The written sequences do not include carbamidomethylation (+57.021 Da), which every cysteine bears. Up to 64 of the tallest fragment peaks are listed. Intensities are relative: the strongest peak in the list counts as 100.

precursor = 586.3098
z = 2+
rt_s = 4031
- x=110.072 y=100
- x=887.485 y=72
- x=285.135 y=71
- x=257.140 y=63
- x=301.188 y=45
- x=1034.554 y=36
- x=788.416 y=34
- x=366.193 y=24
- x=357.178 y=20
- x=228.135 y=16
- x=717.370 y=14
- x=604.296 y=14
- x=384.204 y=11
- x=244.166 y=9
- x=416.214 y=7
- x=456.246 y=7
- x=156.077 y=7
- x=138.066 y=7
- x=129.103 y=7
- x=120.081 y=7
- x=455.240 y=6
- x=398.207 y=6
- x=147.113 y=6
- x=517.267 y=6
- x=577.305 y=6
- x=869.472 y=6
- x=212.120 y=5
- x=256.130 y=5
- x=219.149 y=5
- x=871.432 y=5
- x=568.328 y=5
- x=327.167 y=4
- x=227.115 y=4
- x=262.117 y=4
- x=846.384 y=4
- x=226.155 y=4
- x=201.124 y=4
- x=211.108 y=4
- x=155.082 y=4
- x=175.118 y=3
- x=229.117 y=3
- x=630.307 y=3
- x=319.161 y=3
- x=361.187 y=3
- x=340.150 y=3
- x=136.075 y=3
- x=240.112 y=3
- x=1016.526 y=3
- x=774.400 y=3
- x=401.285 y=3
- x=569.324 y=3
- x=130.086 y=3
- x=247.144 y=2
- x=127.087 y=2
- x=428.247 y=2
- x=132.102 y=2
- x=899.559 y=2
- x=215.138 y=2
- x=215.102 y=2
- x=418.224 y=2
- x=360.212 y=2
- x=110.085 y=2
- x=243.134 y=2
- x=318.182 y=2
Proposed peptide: HFVALSTN(+0.98)GPK
Match probability: 99%
Molecular formula: C53H82N14O16; Theoretical neutral mass: 1170.6033 Da; Matched intensity: 78%; Cleavages seen: 10 of 10; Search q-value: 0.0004; Order taken from the database: none
Peak annotations: 110.072 (immonium H); 120.081 (immonium F); 127.087 (GP-CO internal); 129.103 (y1-H2O); 130.086 (y1-NH3); 147.113 (y1); 155.082 (GP internal); 201.124 (LS internal); 219.149 (FV-CO internal); 226.155 (y2-H2O); 244.166 (y2); 247.144 (FV internal); 257.140 (a2); 285.135 (b2); 301.188 (y3); 318.182 (FVA internal); 366.193 (b3-H2O); 384.204 (b3); 398.207 (y4-H2O); 416.214 (y4); 455.240 (b4); 517.267 (y5); 568.328 (b5); 577.305 (prec-H2O(2+)); 604.296 (y6); 788.416 (y8); 869.472 (y9-H2O); 871.432 (b8); 887.485 (y9); 1034.554 (y10)

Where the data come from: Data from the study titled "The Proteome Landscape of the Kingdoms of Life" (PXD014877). Recorded for this sample: organism: Gallus gallus; fraction: high-pH fraction 7. Cleaved with trypsin. Run on Q Exactive, fragmented with HCD.